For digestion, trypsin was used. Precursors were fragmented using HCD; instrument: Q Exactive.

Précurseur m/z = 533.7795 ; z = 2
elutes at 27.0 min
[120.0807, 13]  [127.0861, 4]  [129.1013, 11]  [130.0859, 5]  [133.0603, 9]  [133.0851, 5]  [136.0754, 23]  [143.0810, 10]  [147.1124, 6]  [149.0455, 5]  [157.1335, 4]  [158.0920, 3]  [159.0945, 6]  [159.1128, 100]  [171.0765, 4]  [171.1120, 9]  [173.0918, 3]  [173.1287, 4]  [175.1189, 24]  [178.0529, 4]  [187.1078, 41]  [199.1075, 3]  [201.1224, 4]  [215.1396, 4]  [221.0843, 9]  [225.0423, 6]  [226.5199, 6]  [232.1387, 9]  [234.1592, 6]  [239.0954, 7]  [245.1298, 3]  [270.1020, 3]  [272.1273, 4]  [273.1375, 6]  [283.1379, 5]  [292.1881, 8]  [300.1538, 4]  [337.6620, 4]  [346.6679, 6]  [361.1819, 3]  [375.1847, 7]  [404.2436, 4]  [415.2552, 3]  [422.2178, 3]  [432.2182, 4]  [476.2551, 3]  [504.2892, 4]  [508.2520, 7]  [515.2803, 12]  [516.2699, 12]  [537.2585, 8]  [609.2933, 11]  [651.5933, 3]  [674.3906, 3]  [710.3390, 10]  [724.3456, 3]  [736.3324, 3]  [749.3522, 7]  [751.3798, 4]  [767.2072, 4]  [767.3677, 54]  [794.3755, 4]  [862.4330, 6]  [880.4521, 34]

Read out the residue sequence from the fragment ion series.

Precursor: m/z 533.7795; charge: 2+; neutral mass: 1065.544 Da.

y ladder, starting at 19.018 for water plus a proton, read from the C-terminus:
y1 175.1189: +156.1011 = R
y2 232.1387: +57.0198 = G
y3 361.1819: +129.0432 = E
y4 508.2520: +147.0701 = F
y5 609.2933: +101.0413 = T
y6 710.3390: +101.0457 = T
y7 767.3677: +57.0287 = G
y8 880.4521: +113.0844 = L/I
MH+ exceeds the last y ion by 186.10, corresponding to perhaps S + V (order unknown)

The steps fix (186.10 Da)LGTTFEGR, where a mass stands for residues that they leave open. Any L could be I.

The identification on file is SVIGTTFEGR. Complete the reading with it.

- SV: calculated 186.100, observed 186.10
Its calculated mass is 1065.545 Da, and the precursor gives 1065.544.

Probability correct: 99%
Ion assignments:
* 120.08 = imm(F)
* 158.09 = y1-NH3
* 159.11 = a2
* 171.11 = int IG
* 175.12 = y1
* 187.11 = b2
* 232.14 = y2
* 346.67 = y6-H2O 2+
* 361.18 = y3
* 375.18 = y7-H2O 2+
* 432.22 = y8-NH3 2+
* 508.25 = y4
* 609.29 = y5
* 710.34 = y6
* 749.35 = y7-H2O
* 767.37 = y7
* 862.43 = y8-H2O
* 880.45 = y8